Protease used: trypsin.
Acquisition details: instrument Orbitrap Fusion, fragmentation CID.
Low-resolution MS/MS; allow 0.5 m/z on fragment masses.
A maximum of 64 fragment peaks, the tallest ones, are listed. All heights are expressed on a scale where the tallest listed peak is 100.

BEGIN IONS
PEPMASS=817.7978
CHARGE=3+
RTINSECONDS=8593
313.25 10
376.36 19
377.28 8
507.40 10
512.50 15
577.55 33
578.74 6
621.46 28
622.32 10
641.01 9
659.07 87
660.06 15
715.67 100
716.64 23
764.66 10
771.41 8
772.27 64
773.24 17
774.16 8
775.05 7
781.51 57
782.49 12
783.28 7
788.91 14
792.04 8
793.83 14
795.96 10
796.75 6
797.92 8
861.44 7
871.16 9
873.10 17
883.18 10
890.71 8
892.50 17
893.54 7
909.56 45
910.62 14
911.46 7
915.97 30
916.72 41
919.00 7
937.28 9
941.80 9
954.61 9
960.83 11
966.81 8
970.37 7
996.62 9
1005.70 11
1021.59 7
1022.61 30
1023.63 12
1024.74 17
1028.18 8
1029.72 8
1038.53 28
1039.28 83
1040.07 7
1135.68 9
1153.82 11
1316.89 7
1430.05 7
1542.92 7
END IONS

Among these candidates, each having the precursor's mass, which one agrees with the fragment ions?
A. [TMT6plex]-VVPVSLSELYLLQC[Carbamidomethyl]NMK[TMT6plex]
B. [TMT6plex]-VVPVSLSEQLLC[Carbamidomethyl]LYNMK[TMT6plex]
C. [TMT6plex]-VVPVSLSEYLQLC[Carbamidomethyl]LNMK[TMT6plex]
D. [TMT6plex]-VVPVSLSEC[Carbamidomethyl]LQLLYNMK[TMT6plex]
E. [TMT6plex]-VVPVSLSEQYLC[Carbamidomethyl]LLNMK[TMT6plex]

A, [TMT6plex]-VVPVSLSELYLLQC[Carbamidomethyl]NMK[TMT6plex]. b and y ions matched: 13 for A, 5 for B, 7 for C, 5 for D and 5 for E.

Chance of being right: 0.99
Fragment assignments: [(715.67, "b11^2"), (659.07, "b10^2"), (772.27, "b12^2"), (781.51, "y4"), (909.56, "y5"), (577.55, "b9^2"), (1022.61, "y6"), (915.97, "b14^2"), (1038.53, "b16^2"), (621.46, "y3"), (376.36, "y1"), (892.50, "y5-NH3"), (910.62, "y5 13C"), (1023.63, "y6 13C"), (782.49, "y4 13C"), (1153.82, "b9"), (622.32, "y3 13C"), (507.40, "y2"), (1135.68, "y7"), (871.16, "y12^2"), (1029.72, "b16-H2O^2"), (1430.05, "b11"), (1542.92, "b12"), (1316.89, "b10"), (893.54, "y5-NH3 13C")]